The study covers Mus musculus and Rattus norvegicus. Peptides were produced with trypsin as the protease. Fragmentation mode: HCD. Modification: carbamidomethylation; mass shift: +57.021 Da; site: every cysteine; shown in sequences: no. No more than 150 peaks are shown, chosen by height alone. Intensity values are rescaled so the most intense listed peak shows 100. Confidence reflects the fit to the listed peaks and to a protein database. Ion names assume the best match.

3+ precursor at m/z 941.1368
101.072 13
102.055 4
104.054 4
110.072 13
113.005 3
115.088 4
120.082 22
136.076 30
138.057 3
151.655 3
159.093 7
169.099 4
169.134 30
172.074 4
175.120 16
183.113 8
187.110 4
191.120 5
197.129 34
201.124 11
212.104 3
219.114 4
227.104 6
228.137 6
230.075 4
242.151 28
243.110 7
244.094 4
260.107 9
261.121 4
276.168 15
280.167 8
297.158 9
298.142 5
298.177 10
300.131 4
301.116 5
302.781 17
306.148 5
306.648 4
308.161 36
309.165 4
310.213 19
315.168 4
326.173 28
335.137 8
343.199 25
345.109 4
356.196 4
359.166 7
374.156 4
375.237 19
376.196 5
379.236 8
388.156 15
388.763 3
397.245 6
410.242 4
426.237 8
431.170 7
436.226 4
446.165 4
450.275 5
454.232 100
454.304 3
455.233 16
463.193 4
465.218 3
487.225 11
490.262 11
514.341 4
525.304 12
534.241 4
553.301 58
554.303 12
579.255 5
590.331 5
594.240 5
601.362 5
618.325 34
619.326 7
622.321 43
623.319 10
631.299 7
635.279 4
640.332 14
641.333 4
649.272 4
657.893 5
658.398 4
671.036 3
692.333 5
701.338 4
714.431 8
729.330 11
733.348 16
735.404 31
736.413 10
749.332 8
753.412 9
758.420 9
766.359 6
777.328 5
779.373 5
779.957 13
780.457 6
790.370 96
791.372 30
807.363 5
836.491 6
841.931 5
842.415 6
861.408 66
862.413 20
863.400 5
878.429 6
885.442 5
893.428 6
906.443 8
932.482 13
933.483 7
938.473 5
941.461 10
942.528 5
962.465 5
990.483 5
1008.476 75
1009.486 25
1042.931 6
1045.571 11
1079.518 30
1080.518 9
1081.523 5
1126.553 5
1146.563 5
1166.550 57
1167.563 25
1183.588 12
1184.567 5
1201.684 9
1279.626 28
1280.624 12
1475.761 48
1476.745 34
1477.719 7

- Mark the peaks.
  {"101.072": "imm. Q", "104.054": "imm. M", "120.082": "imm. F", "136.076": "imm. Y", "169.099": "int(VS-H2O)", "169.134": "int(PV-CO)", "172.074": "int(NG)", "175.120": "y1", "183.113": "int(SL-H2O)", "187.110": "int(VS)", "191.120": "int(AF-CO)", "197.129": "int(PV)", "201.124": "int(SL)", "219.114": "int(AF)", "228.137": "int(QV)", "242.151": "int(IQ)", "243.110": "int(QN)", "244.094": "int(DQ)", "260.107": "int(MQ)", "276.168": "y2", "297.158": "int(QVS-H2O)", "298.177": "a3", "300.131": "int(QNG)", "301.116": "int(GDQ)", "306.148": "int(SAF)", "308.161": "b3-H2O", "309.165": "b3-H2O M+1", "310.213": "int(PVI)", "315.168": "int(QVS)", "326.173": "b3", "335.137": "int(NGY)", "343.199": "int(TIQ)", "375.237": "y3", "397.245": "int(PVIS)", "426.237": "a4", "431.170": "int(MQNG)", "436.226": "b4-H2O", "454.232": "b4", "455.233": "b4 M+1", "463.193": "int(QNGY)", "490.262": "y4", "525.304": "a5", "553.301": "b5", "554.303": "b5 M+1", "618.325": "y5", "619.326": "y5 M+1", "622.321": "b6-H2O", "623.319": "b6-H2O M+1", "640.332": "b6", "641.333": "b6 M+1", "733.348": "y6", "735.404": "b7-H2O", "736.413": "b7-H2O M+1", "753.412": "b7", "790.370": "y7", "791.372": "y7 M+1", "861.408": "y8", "862.413": "y8 M+1", "1008.476": "y9", "1009.486": "y9 M+1", "1079.518": "y10", "1080.518": "y10 M+1", "1081.523": "y10 M+2", "1126.553": "b10", "1166.550": "y11", "1167.563": "y11 M+1", "1183.588": "b11", "1279.626": "y12", "1280.624": "y12 M+1", "1475.761": "y14"}

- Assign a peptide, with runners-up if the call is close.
  [-17.0265]-QTIQVSLMQNGYPVISAFAGDQDVTR
Assignment confidence: high
Lower-ranked matches: none close